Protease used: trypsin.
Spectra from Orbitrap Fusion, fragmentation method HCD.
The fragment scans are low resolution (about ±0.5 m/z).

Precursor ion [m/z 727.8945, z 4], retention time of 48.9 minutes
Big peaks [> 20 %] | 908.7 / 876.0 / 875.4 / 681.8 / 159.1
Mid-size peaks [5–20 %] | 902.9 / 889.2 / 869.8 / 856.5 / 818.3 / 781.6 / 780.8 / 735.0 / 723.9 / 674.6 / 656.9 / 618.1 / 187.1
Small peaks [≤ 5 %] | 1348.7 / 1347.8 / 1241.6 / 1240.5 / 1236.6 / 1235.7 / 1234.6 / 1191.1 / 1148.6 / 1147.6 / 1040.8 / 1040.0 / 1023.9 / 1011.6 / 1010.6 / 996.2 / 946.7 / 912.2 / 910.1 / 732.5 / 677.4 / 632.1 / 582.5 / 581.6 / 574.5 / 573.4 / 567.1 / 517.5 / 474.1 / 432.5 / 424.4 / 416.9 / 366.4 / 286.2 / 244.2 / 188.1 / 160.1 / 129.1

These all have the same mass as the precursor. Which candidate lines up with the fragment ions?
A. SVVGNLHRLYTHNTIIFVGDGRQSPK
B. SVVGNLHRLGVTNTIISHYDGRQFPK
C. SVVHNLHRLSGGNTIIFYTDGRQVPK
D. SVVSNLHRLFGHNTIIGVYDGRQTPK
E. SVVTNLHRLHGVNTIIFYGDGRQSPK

Answer: B

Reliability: 99%
Marked peaks: 159.1: a2+, 187.1: b2+, 244.2: y2+, 286.2: b3+, 574.5: y9++, 732.5: y6+, 735.0: y19+++, 780.8: y20+++, 818.3: y21+++, 856.5: y22+++, 875.4: y23+++, 1010.6: y8+, 1011.6: y8+ 13C, 1023.9: y18++, 1147.6: y9+, 1148.6: y9+ 13C, 1234.6: y10+, 1235.7: y10+ 13C